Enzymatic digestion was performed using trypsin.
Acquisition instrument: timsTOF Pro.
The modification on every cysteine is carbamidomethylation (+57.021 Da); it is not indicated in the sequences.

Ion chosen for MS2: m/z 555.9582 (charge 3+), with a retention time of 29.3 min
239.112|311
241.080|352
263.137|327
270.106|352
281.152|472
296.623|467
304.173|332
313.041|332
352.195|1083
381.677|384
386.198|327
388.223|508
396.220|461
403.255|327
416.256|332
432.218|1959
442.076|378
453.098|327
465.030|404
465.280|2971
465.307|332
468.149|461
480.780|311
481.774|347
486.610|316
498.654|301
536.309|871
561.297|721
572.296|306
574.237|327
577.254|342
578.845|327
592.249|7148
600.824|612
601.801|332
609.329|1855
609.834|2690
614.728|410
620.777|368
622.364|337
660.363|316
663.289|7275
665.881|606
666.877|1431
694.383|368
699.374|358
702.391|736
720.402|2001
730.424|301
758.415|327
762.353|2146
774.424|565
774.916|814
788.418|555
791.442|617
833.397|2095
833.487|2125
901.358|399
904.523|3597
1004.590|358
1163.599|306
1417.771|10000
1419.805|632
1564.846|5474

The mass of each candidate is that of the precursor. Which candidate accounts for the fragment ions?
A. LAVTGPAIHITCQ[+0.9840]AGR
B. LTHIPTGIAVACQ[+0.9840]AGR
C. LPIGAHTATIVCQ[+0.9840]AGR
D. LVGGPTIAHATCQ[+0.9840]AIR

The answer is B. The b and y ion matches total 3 for A, 11 for B, 3 for C and 0 for D.

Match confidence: high, 95%
Annotation: 239.112: internal-TH | 352.195: b3 | 381.677: y7²⁺ | 432.218: y4 | 465.280: b4 | 592.249: y5 | 663.289: y6 | 702.391: b7-H2O | 720.402: b7 | 762.353: y7 | 833.397: y8 | 833.487: b8 | 904.523: b9